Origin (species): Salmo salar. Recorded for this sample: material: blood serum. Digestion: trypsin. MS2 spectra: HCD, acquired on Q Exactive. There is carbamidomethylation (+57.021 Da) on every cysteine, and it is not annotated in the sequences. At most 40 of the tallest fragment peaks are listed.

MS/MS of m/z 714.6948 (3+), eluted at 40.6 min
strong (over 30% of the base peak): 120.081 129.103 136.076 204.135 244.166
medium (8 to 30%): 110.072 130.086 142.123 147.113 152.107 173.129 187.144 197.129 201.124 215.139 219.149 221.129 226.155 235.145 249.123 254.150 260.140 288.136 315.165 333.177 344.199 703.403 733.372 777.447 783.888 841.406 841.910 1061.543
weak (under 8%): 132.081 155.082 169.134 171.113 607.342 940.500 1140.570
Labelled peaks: Imm-H 110.072, Imm-F 120.081, y1-18 129.103, y1-17 130.086, Imm-Y 136.076, y1 147.113, int. SI-28 173.129, a2 187.144, b2-18 197.129, int. SI 201.124, y2 204.135, b2 215.139, int. TF-28 221.129, int. TF 249.123, y3-18 315.165, y3 333.177, b3-18 344.199, y7 703.403, y13^2 733.372, y14^2 783.888, y15^2 841.406, y15^2 M+1 841.910
Peptide: LTFVDTPTIYEHGSIIEGK + a sodium ion in place of a proton (+21.982 Da) (site open) (low)
Observed mass: 2141.063 Da